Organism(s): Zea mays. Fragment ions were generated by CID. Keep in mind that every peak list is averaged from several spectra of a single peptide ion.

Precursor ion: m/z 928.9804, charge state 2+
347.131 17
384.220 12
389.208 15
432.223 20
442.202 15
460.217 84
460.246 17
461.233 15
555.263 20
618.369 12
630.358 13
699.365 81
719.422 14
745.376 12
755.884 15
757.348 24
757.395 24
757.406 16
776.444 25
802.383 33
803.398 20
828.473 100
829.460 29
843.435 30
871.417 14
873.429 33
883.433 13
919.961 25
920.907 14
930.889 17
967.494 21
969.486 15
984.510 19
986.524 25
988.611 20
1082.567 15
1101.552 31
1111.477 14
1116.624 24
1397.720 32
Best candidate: GASMLPSLNLAGDAVAVDR, 99%
Modifications: none; Elemental formula: C78H133N23O27S; Calculated monoisotopic mass: 1855.9462 Da; Intensity explained: 60%; Residues the ladder does not order: G1-M4, P6-L8, A14-V15, V17-R19
Identified fragments: 460.217 b5, 699.365 y14^2+, 802.383 y8, 873.429 y9, 1397.720 b15, 843.435 a9, 986.524 y10, 919.961 p-18^2+, 757.395 b8, 967.494 b10-17, 803.398 y8 iso1, 432.223 a5, 984.510 b10, 347.131 b4, 460.246 y4, 442.202 b5-18, 969.486 y10-17, 755.884 y15^2+, 389.208 y3, 1082.567 y11-18, 871.417 b9, 630.358 y6, 745.376 y7